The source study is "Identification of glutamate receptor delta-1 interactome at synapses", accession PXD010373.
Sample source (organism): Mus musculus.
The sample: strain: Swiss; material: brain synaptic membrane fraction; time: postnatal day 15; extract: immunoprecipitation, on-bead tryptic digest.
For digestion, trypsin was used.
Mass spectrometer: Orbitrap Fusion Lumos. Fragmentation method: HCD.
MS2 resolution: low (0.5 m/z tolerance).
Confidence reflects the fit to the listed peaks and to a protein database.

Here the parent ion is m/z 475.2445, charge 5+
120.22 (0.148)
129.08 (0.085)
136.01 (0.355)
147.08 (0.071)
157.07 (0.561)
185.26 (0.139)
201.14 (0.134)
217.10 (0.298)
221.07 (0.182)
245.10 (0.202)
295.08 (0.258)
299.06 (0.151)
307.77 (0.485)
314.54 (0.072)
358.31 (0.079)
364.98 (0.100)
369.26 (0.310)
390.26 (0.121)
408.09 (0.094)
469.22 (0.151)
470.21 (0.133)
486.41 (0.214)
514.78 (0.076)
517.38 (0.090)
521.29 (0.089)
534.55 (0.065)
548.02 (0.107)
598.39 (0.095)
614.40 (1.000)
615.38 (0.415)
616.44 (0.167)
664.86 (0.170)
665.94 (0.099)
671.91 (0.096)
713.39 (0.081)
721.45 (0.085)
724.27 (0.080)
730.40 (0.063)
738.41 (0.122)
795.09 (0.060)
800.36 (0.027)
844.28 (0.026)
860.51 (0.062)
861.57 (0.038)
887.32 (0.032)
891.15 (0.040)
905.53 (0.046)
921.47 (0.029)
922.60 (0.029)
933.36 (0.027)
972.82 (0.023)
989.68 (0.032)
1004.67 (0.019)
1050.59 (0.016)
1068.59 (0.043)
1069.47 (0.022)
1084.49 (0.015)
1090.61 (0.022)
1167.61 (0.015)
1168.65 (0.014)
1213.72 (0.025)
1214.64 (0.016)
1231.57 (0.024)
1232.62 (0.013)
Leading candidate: ALDEYYDKHFTEFVPLRTK 99%
Modified residues: none | Molecular formula: C111H162N26O32 | Mass error: +0.5 ppm | Share of listed intensity explained: 46% | Cleavages seen: 10 of 18 | Taxon: Mus musculus | Precursor neutral mass: 2371.186 Da
Assignments:
mz,ion
120.22,imm. F
129.08,y1-H2O
136.01,imm. Y
147.08,y1
157.07,a2
185.26,b2
307.77,y5^2
517.38,y4
614.40,y5
615.38,y5 isotope
713.39,y6
860.51,y7
861.57,y7 isotope
891.15,y14^2
972.82,y15^2
989.68,y8
1090.61,y9